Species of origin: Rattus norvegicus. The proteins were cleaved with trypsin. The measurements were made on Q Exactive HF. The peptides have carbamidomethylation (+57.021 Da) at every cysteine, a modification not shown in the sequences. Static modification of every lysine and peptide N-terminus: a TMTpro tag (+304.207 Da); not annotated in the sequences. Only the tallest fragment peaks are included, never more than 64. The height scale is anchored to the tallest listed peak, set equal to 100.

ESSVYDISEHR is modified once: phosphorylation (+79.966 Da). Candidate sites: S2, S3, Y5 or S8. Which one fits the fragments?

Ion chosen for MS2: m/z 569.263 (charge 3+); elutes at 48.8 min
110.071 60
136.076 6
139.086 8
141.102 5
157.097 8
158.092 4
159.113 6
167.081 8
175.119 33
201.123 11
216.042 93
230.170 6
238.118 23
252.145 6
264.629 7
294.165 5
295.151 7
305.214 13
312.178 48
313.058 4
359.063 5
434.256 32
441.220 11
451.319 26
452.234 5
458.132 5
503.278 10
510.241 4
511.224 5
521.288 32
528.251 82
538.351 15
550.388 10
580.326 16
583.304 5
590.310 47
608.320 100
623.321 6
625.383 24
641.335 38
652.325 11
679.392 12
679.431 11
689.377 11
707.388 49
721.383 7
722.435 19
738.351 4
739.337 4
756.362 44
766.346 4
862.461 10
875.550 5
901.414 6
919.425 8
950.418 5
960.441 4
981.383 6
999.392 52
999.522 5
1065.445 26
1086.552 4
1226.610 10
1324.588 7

The ions b3 at 608.320, b4 at 707.388 and y7 at 999.392 fit Y5 and not S3. b3 at 608.320, b4 at 707.388 and y7 at 999.392 will fit Y5 but will not fit S2. It is Y5, and not S8, that fits y4 at 528.251, y5 at 641.335 and y6 at 756.362. The modification sits at Y5, so the peptide is ESSVY[Phospho]DISEHR.

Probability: 99%
Interpreted peaks:
Imm-H: 110.071
Imm-Y: 136.076
y1-NH3: 158.092
y1: 175.119
int. IS: 201.123
Imm-Y(ph): 216.042
y4++: 264.629
y2-H2O: 294.165
y2-NH3: 295.151
whole tag: 305.214
y2: 312.178
int. Y[Phospho]D: 359.063
b1: 434.256
y3: 441.220
int. VY[Phospho]D: 458.132
b2-H2O: 503.278
y4-H2O: 510.241
y4-NH3: 511.224
b2: 521.288
y4: 528.251
a3: 580.326
b3-H2O: 590.310
b3: 608.320
y5-H2O: 623.321
y5: 641.335
a4: 679.392
b4-H2O: 689.377
b4: 707.388
y6-H2O: 738.351
y6-NH3: 739.337
y6: 756.362
b5: 950.418
y7-H2O: 981.383
y7: 999.392
b6: 1065.445